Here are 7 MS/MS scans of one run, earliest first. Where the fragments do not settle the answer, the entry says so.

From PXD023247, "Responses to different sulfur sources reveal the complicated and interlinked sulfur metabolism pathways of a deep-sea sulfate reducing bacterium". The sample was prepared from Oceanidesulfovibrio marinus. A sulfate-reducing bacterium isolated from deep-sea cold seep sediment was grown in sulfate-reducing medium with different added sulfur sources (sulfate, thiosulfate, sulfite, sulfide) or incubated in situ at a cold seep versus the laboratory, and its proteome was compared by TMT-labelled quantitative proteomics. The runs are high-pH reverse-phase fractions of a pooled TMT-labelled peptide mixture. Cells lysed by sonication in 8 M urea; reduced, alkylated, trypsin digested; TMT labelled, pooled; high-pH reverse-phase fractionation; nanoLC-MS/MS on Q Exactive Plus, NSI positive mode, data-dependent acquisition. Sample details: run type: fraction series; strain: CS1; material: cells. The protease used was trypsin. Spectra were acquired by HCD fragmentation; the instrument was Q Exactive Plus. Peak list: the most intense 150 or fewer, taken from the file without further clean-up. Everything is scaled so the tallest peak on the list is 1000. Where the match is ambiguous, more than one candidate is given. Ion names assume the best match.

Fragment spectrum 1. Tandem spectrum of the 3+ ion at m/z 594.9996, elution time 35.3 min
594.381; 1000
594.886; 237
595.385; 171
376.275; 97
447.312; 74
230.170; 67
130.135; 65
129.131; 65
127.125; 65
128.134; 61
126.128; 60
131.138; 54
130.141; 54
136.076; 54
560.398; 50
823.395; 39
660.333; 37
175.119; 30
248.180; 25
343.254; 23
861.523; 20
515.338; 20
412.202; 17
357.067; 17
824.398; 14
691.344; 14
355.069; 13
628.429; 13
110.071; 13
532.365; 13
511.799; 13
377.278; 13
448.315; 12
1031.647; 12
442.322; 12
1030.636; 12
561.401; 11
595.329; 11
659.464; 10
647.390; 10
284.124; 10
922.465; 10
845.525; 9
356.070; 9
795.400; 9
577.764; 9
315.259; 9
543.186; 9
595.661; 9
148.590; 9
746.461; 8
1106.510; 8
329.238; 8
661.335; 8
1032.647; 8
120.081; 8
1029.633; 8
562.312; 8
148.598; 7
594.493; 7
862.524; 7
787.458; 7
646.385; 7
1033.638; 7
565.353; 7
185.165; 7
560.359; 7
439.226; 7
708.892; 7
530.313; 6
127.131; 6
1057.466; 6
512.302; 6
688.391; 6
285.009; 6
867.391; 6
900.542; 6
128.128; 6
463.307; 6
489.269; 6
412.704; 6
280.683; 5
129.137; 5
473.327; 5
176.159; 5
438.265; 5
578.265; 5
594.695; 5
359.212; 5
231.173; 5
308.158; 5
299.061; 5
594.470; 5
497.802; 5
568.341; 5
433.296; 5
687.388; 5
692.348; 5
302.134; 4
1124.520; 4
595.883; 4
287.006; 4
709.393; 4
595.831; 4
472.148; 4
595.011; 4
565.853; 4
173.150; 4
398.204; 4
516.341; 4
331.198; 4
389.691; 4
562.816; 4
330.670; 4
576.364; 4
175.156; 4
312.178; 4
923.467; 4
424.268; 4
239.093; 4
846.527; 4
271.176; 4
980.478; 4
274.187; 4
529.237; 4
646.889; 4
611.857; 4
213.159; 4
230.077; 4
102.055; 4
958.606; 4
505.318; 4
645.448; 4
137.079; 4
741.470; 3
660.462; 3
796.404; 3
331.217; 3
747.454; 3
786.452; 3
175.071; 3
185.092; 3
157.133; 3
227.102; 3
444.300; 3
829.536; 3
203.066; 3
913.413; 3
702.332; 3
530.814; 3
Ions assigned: 376.275 y1 | 447.312 y2 | 230.170 cleaved tag | 130.135 tag reporter | 129.131 tag reporter | 127.125 tag reporter | 128.134 tag reporter | 126.128 tag reporter | 131.138 tag reporter | 130.141 tag reporter | 136.076 imm Y | 560.398 y3 | 823.395 b5 | 660.333 b4 | 861.523 y6 | 824.398 b5 isotope | 377.278 y1 isotope | 448.315 y2 isotope | 561.401 y3 isotope | 659.464 y4 | 284.124 internal-VN[+0.9840]S-H2O | 922.465 b6 | 795.400 a5 | 1106.510 b8-H2O | 329.238 b1 | 661.335 b4 isotope | 862.524 y6 isotope | 127.131 tag reporter | 128.128 tag reporter | 489.269 b2 | 129.137 tag reporter | 231.173 cleaved tag isotope | 302.134 internal-VN[+0.9840]S | 1124.520 b8 | 923.467 b6 isotope | 137.079 imm Y isotope | 660.462 y4 isotope | 796.404 a5 isotope
Plausible peptides: {"[+229.1629]-VC[+57.0215]GNYVN[+0.9840]SVLAK[+229.1629]": "98%"}
Modified residues: a TMT 6/10/11-plex tag on the N-terminus, carbamidomethylation on C2, deamidation on N7 and a TMT 6/10/11-plex tag on K12
Explained intensity: 33%

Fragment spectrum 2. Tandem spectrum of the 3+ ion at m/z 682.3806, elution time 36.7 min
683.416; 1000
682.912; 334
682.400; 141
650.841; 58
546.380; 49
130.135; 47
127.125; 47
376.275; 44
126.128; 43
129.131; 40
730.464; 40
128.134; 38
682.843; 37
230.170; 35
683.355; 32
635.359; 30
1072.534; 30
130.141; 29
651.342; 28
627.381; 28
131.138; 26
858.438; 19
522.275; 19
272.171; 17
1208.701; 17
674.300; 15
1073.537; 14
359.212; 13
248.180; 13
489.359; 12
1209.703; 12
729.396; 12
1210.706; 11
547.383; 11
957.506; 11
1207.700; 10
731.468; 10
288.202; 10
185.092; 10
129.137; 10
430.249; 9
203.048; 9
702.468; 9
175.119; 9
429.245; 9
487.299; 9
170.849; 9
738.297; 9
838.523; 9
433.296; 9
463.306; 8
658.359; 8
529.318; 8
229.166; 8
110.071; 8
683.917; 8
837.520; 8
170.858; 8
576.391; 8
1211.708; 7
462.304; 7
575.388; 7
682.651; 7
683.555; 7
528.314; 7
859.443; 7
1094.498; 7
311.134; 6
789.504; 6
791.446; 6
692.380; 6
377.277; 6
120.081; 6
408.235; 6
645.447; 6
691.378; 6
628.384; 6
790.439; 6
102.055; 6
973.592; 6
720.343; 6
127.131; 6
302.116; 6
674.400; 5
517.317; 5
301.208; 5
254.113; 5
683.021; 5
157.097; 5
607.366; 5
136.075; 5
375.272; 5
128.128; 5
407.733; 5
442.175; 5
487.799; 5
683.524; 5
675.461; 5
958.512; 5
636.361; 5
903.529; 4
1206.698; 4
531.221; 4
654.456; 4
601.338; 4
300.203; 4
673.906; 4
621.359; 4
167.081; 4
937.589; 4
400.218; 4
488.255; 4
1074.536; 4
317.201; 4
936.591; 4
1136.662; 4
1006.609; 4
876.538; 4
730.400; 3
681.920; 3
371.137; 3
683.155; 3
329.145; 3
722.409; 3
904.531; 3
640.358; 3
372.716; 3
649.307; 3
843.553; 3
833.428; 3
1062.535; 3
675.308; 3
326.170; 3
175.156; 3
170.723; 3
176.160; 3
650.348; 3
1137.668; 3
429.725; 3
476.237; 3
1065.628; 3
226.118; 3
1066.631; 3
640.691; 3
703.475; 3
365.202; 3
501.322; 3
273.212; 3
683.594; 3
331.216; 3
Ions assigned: 546.380 y3 | 130.135 tag reporter | 127.125 tag reporter | 376.275 y1 | 126.128 tag reporter | 129.131 tag reporter | 128.134 tag reporter | 230.170 cleaved tag | 1072.534 b8 | 130.141 tag reporter | 131.138 tag reporter | 858.438 b6 | 1073.537 b8 isotope | 359.212 b1 | 489.359 y2 | 729.396 b5 | 547.383 y3 isotope | 957.506 b7 | 129.137 tag reporter | 702.468 y5 | 487.299 y8²⁺ | 658.359 b4 | 859.443 b6 isotope | 789.504 y6 | 377.277 y1 isotope | 645.447 y4 | 102.055 imm E | 973.592 y8 | 127.131 tag reporter | 128.128 tag reporter | 487.799 y8²⁺ isotope | 958.512 b7 isotope | 601.338 b3 | 488.255 b2 | 1074.536 b8 2nd isotope | 876.538 y7 | 730.400 b5 isotope | 329.145 internal-PSSG | 650.348 y11-NH3²⁺ | 703.475 y5 isotope | 331.216 a1
Plausible peptides: {"[+229.1629]-EELGAEVDPSSGVGIK[+229.1629]": "99%"}
Modified residues: a TMT 6/10/11-plex tag on the N-terminus and a TMT 6/10/11-plex tag on K16
Explained intensity: 22%

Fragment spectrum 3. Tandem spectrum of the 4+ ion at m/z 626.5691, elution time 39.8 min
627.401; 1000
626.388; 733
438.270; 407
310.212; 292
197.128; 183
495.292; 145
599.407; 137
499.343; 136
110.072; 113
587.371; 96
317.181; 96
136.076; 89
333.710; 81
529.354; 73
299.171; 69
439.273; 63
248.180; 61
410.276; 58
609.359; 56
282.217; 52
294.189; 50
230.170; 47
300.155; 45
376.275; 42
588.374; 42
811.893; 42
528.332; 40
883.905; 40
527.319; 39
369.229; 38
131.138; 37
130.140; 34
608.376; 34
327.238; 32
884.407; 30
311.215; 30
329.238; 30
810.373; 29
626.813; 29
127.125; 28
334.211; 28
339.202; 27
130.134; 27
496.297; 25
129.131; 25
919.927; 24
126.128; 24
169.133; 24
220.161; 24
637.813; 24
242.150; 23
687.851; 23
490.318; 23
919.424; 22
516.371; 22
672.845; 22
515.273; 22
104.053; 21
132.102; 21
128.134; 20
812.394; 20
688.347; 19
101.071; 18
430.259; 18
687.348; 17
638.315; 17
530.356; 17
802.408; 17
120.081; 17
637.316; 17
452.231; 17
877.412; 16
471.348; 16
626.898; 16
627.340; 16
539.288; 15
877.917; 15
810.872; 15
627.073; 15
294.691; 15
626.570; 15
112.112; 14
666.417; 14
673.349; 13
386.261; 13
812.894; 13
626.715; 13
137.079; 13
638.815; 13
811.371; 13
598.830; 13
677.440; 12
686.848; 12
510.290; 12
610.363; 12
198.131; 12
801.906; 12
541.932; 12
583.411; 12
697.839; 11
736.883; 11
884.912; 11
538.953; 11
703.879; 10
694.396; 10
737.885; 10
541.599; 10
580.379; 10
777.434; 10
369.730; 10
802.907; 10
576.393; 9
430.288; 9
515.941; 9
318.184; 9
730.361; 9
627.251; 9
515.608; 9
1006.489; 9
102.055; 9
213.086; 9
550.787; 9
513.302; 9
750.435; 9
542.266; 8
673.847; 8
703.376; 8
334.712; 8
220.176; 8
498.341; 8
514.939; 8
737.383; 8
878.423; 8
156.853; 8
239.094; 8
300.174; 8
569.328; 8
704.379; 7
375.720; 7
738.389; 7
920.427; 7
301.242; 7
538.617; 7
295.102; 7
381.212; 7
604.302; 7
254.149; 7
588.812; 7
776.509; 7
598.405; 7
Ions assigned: 110.072 imm H | 587.371 y3 | 136.076 imm Y | 333.710 b4²⁺ | 529.354 b3 | 294.189 y3²⁺ | 230.170 cleaved tag | 376.275 y1 | 588.374 y3 isotope | 811.893 b12²⁺ | 883.905 y12²⁺ | 369.229 b5²⁺ | 131.138 tag reporter | 130.140 tag reporter | 884.407 y12²⁺ isotope | 810.373 y11²⁺ | 127.125 tag reporter | 334.211 b4²⁺ isotope | 130.134 tag reporter | 129.131 tag reporter | 919.927 y13²⁺ isotope | 126.128 tag reporter | 637.813 b9²⁺ isotope | 687.851 b10²⁺ 2nd isotope | 490.318 y2 | 919.424 y13²⁺ | 672.845 y9²⁺ | 104.053 imm M | 128.134 tag reporter | 812.394 b12²⁺ isotope | 688.347 b10²⁺ 3rd isotope | 687.348 b10²⁺ isotope | 638.315 b9²⁺ 2nd isotope | 530.356 b3 isotope | 120.081 imm F | 637.316 b9²⁺ | 877.412 b13²⁺ | 877.917 b13²⁺ isotope | 810.872 y11²⁺ isotope | 294.691 y3²⁺ isotope | 626.570 p⁴⁺ | 666.417 b4 | 673.349 y9²⁺ isotope | 812.894 b12²⁺ 2nd isotope | 137.079 imm Y isotope | 638.815 b9²⁺ 3rd isotope | 811.371 y11²⁺ 2nd isotope | 686.848 b10²⁺ | 884.912 y12²⁺ 2nd isotope | 369.730 b5²⁺ isotope | 430.288 b2 | 730.361 y10²⁺ | 750.435 y4 | 673.847 y9²⁺ 2nd isotope | 334.712 b4²⁺ 2nd isotope | 878.423 b13²⁺ 2nd isotope | 375.720 y4²⁺ | 920.427 y13²⁺ 2nd isotope
Plausible peptides: {"[+229.1629]-TVVHAFC[+57.0215]DNVVEMYPNK[+229.1629], carrying a sodium ion in place of a proton (+21.982 Da) at an undetermined site": "90%"}

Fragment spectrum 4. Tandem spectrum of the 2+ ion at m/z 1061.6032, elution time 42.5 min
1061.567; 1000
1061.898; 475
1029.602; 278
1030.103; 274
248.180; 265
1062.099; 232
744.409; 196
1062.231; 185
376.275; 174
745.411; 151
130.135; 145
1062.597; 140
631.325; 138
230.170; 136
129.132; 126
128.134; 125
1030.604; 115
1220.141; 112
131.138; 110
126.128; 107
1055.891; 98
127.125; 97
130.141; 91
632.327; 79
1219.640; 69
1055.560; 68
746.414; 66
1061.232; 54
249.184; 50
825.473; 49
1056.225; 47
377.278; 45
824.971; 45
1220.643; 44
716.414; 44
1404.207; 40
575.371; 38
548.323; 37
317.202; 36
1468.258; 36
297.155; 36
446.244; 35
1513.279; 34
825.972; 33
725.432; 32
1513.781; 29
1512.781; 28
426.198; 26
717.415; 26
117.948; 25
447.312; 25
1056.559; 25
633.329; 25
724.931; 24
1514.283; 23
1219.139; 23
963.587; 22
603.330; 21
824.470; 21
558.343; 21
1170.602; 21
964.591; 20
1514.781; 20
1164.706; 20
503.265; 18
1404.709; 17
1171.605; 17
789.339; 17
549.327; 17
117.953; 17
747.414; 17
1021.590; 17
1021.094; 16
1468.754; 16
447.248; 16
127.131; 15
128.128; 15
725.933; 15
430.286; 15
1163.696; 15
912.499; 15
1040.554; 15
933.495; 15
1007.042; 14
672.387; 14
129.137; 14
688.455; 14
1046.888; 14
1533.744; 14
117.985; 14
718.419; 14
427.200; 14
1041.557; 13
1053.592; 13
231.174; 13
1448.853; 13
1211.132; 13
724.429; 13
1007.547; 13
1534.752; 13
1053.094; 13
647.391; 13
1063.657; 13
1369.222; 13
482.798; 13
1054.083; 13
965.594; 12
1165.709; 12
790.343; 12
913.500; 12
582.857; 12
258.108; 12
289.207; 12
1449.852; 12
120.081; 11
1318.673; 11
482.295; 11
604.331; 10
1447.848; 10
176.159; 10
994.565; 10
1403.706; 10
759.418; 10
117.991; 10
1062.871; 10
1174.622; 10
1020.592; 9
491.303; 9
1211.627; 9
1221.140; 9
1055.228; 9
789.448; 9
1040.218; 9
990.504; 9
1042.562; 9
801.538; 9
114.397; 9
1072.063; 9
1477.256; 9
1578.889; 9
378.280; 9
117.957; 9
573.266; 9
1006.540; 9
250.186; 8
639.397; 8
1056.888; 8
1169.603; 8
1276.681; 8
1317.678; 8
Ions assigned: 1029.602 p-CH4SO²⁺ | 1030.103 p-CH4SO²⁺ isotope | 376.275 y1 | 130.135 tag reporter | 230.170 cleaved tag | 129.132 tag reporter | 128.134 tag reporter | 1030.604 p-CH4SO²⁺ 2nd isotope | 131.138 tag reporter | 126.128 tag reporter | 127.125 tag reporter | 130.141 tag reporter | 377.278 y1 isotope | 575.371 y3 | 317.202 b1 | 447.312 y2 | 558.343 b3 | 127.131 tag reporter | 128.128 tag reporter | 430.286 b2 | 672.387 b4 | 129.137 tag reporter | 688.455 y4 | 1053.592 p-NH3²⁺ isotope | 231.174 cleaved tag isotope | 1053.094 p-NH3²⁺ | 289.207 a1 | 759.418 b5 | 1174.622 b10 | 990.504 b8 | 801.538 y5 | 378.280 y1 2nd isotope
Plausible peptides: {"[+229.1629]-SLQNSSSGALM[+15.9949]LIQAK[+229.1629]": "90%"}
Modified residues: a TMT 6/10/11-plex tag on the N-terminus, oxidation on M11 and a TMT 6/10/11-plex tag on K16
Explained intensity: 29%

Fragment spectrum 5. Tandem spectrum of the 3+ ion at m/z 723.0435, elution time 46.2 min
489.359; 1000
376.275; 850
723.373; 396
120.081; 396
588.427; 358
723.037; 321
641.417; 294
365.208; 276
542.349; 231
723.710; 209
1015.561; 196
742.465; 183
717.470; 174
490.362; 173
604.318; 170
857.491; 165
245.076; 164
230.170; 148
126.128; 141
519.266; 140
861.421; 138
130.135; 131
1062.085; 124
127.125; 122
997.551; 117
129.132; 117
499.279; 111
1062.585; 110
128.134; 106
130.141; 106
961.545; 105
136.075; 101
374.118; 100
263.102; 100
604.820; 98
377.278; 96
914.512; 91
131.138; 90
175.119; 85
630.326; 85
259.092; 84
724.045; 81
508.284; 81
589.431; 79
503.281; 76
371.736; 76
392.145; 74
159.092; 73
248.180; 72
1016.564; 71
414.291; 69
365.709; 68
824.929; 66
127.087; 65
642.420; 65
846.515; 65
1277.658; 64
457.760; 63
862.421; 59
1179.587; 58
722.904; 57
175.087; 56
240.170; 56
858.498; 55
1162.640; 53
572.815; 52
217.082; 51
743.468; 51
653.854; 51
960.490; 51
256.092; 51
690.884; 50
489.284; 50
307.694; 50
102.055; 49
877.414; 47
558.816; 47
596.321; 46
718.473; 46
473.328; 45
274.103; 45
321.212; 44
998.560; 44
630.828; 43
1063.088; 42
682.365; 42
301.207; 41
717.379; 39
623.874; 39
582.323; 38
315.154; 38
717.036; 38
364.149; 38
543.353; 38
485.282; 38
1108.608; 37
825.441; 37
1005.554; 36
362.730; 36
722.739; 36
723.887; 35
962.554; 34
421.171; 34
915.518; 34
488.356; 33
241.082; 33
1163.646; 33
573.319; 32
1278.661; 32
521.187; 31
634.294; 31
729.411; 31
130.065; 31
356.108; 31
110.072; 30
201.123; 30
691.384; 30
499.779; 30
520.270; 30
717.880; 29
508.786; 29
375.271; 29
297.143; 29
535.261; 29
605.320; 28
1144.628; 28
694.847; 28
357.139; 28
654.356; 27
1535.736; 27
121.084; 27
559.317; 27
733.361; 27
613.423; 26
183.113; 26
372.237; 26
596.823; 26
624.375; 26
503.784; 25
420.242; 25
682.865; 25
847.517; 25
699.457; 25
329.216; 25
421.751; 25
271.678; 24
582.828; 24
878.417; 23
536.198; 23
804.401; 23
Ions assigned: 723.373 p³⁺ isotope | 723.037 p³⁺ | 365.208 b4²⁺ | 723.710 p³⁺ 2nd isotope | 604.318 b7²⁺ | 230.170 cleaved tag | 126.128 tag reporter | 519.266 y4 | 861.421 y8 | 130.135 tag reporter | 127.125 tag reporter | 129.132 tag reporter | 128.134 tag reporter | 130.141 tag reporter | 136.075 imm Y | 604.820 b7²⁺ isotope | 131.138 tag reporter | 175.119 y1 | 724.045 p³⁺ 3rd isotope | 503.281 b6²⁺ | 159.092 imm W | 365.709 b4²⁺ isotope | 824.929 b12²⁺ | 862.421 y8 isotope | 653.854 b8²⁺ | 960.490 y9 | 307.694 b3²⁺ | 682.365 b9²⁺ | 717.036 p-H2O³⁺ | 1005.554 b6 | 634.294 y5 | 729.411 b4 | 520.270 y4 isotope | 605.320 b7²⁺ 2nd isotope | 654.356 b8²⁺ isotope | 1535.736 y13-H2O | 733.361 y6 | 503.784 b6²⁺ isotope | 682.865 b9²⁺ isotope | 421.751 b5²⁺ | 804.401 y7
Plausible peptides: {"[+229.1629]-LRDDIYW[+15.9949]VGAVDWASR": "90%"}
Modified residues: a TMT 6/10/11-plex tag on the N-terminus and oxidation on W7
Explained intensity: 30%

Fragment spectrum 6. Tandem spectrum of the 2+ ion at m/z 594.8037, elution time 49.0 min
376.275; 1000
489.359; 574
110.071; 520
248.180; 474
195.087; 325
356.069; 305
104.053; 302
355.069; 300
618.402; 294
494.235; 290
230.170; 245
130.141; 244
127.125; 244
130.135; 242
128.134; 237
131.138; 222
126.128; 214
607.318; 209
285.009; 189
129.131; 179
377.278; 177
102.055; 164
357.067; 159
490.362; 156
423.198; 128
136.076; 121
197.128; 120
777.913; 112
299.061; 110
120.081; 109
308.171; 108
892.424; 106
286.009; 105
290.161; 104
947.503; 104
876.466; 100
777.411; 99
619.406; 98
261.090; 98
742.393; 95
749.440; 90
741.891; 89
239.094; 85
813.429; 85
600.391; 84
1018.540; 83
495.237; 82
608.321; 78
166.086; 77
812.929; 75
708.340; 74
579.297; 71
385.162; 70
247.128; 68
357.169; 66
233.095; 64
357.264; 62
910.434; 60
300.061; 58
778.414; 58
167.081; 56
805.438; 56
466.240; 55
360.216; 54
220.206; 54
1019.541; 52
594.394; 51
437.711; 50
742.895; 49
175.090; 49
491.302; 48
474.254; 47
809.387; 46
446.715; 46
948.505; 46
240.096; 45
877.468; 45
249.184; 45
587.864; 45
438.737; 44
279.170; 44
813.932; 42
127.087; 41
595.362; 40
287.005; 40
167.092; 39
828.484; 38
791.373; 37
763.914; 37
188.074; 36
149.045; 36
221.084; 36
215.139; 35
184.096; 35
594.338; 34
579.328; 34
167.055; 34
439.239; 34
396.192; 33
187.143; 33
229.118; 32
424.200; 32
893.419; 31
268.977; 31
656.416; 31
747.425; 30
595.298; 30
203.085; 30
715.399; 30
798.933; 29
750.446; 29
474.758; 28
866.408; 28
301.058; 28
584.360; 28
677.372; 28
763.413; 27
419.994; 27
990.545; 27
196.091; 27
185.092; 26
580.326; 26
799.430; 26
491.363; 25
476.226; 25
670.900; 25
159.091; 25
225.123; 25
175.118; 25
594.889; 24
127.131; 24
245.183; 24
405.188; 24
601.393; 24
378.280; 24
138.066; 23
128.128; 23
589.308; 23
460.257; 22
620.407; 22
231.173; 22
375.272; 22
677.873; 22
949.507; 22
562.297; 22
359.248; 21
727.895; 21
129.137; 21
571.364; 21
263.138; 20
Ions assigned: 230.170 cleaved tag | 130.141 tag reporter | 127.125 tag reporter | 130.135 tag reporter | 128.134 tag reporter | 131.138 tag reporter | 126.128 tag reporter | 129.131 tag reporter | 102.055 imm E | 120.081 imm F | 892.424 b6-H2O | 166.086 y1 | 708.340 b4 | 579.297 b3 | 910.434 b6 | 809.387 b5 | 279.170 y2 | 791.373 b5-H2O | 127.131 tag reporter | 128.128 tag reporter | 231.173 cleaved tag isotope | 129.137 tag reporter
Plausible peptides: {"[+229.1629]-SFDETTLF": "65%"}

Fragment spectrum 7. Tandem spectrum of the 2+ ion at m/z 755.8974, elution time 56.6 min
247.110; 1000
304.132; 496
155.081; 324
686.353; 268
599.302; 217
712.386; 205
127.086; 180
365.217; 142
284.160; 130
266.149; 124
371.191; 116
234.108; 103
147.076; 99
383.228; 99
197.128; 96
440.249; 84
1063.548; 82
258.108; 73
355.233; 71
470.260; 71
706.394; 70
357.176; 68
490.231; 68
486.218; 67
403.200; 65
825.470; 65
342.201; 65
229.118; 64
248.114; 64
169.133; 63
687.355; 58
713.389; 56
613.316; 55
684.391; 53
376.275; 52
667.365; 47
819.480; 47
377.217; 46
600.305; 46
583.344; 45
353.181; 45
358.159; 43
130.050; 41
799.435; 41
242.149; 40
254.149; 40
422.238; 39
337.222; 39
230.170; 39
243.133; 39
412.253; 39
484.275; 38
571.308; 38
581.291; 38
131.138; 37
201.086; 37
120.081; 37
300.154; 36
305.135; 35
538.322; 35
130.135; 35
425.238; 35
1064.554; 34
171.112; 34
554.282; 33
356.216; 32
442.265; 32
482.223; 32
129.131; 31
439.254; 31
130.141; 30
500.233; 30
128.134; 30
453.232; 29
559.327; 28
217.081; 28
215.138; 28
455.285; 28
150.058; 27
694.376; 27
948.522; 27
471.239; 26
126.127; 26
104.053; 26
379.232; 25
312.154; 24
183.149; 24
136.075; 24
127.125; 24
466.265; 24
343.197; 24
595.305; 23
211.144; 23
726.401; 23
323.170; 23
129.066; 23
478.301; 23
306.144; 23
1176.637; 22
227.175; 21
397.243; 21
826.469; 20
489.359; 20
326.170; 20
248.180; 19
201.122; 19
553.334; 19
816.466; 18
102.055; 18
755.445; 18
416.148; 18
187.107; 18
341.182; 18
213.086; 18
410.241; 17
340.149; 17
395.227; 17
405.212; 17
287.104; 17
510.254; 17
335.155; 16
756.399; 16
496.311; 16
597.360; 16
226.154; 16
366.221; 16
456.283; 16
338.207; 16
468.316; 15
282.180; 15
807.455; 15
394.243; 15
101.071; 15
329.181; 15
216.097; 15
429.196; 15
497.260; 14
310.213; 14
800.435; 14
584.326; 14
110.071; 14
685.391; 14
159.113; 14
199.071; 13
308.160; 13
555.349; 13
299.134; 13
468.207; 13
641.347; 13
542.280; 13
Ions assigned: 234.108 y2 | 147.076 y1 | 1063.548 b7 | 706.394 b4 | 819.480 b5 | 230.170 cleaved tag | 131.138 tag reporter | 120.081 imm F | 130.135 tag reporter | 1064.554 b7 isotope | 129.131 tag reporter | 130.141 tag reporter | 128.134 tag reporter | 559.327 b3 | 217.081 y2-NH3 | 948.522 b6 | 126.127 tag reporter | 127.125 tag reporter | 129.066 y1-H2O | 1176.637 b8 | 102.055 imm E | 335.155 y3 | 101.071 imm Q | 216.097 y2-H2O
Plausible peptides: {"[+229.1629]-DLTFIEDLTSQ": "90%"}
Modified residues: a TMT 6/10/11-plex tag on the N-terminus
Explained intensity: 12%